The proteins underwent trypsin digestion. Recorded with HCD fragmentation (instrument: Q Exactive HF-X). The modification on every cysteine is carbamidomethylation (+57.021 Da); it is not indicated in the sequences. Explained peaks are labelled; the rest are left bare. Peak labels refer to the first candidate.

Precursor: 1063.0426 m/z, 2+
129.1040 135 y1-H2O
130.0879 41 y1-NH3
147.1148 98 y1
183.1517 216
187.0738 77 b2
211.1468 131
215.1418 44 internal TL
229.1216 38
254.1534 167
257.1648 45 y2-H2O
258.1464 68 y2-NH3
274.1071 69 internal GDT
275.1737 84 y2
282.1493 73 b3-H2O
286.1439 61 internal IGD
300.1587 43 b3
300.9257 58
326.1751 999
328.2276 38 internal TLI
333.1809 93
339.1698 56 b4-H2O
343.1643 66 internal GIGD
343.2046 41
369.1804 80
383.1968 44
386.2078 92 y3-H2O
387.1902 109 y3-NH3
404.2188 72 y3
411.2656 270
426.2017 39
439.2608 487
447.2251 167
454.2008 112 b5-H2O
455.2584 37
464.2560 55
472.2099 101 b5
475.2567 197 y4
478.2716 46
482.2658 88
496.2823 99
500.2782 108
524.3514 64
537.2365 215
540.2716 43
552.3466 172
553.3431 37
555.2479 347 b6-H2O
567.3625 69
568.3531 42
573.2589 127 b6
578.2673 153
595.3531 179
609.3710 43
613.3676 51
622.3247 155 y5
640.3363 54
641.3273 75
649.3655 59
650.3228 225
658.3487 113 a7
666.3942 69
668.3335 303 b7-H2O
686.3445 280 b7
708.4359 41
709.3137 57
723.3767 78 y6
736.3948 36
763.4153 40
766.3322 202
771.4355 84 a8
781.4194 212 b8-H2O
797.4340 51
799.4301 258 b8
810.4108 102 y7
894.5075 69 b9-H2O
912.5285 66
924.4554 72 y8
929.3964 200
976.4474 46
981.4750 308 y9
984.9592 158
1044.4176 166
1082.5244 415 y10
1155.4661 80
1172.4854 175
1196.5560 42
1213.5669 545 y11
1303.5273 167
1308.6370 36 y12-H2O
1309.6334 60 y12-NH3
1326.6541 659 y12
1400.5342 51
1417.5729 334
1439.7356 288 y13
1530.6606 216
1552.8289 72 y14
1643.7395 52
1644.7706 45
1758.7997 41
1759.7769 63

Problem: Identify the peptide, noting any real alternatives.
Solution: EGIGDTLIIMTGNSTFAEQK (confidence 99%)
Apparently also in the isolation window: GVPLDIINMQDYGMMNGEK [z=2] - b3 = 254.1534, y3 = 333.1809, y4 = 447.2251, b5 = 482.2658, y5 = 578.2673, b6 = 595.3531, b7 = 708.4359, y6 = 709.3137, y7 = 766.3322, y8 = 929.3964, y10 = 1172.4854, y11 = 1303.5273, y12 = 1417.5729, y13 = 1530.6606, y14 = 1643.7395